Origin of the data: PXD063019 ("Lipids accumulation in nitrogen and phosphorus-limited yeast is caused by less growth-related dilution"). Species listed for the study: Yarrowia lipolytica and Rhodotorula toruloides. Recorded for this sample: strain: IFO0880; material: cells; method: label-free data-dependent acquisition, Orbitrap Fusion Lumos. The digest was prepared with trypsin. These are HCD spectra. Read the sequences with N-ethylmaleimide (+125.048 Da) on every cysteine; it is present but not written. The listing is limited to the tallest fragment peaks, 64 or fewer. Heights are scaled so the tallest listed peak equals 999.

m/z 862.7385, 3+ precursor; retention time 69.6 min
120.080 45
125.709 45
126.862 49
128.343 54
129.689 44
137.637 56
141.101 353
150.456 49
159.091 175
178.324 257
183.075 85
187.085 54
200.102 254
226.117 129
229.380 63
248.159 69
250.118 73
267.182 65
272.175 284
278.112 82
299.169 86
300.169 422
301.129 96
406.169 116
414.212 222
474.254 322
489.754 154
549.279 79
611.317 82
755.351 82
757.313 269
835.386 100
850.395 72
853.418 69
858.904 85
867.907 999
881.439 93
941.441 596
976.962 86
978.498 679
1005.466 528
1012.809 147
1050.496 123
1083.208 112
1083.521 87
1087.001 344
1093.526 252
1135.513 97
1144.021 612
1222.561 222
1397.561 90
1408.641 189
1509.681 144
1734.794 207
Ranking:
* IWNYGAFPQTWEDPAAQHPETK, 99%
Molecular formula: C120H164N30O35
Calculated monoisotopic mass: 2585.1975 Da
Intensity explained: 80%
Backbone bonds with an ion: 15 of 21
Order not shown by the fragments: I1-W2, P8-Q9, A15-Q17, P19-E20, T21-K22
Peak assignments: imm. F 120.080, imm. W 159.091, int(AQ) 200.102, int(PQ) 226.117, y2 248.159, int(NY-28) 250.118, a2 272.175, int(NY) 278.112, b2 300.169, int(WN) 301.129, int(NYGA) 406.169, b3 414.212, y4 474.254, y9(2+) 489.754, y5 611.317, y13(2+) 755.351, int(PQTWED) 757.313, b7-17 835.386, y15-18(2+) 858.904, y15(2+) 867.907, y8 881.439, y16(2+) 941.441, y17(2+) 976.962, y9 978.498, y18(2+) 1005.466, y19(2+) 1087.001, y10 1093.526, y20-17(2+) 1135.513, y20(2+) 1144.021, y11 1222.561, y12 1408.641, y13 1509.681, y15 1734.794